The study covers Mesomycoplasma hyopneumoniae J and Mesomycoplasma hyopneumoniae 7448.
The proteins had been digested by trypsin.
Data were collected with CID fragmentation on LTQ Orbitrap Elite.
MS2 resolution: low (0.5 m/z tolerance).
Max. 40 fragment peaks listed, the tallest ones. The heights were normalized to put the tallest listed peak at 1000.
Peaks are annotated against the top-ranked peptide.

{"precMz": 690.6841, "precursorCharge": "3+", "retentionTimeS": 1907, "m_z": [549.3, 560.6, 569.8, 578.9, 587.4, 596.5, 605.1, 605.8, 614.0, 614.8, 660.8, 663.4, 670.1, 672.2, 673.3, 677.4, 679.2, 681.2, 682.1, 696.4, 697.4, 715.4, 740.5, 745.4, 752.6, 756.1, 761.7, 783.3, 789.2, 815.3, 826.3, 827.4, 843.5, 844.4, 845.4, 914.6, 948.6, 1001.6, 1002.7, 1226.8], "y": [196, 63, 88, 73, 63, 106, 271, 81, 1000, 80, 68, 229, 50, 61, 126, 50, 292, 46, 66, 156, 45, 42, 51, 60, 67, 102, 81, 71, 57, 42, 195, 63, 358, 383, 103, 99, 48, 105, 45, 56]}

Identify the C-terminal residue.
Residue: arginine (R).

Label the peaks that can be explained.
549.3 y4, 569.8 b11-H2O 2+, 578.9 b11 2+, 614.0 y10 2+, 663.4 y11 2+, 696.4 y5, 697.4 y5 isotope, 745.4 b7, 756.1 y13 2+, 761.7 b14 2+, 843.5 y6, 844.4 b8, 845.4 b8 isotope, 914.6 y7, 948.6 b17 2+, 1001.6 y8, 1002.7 y8 isotope, 1226.8 y10

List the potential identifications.
EKSSQGQVPQSAFFFQVR 99%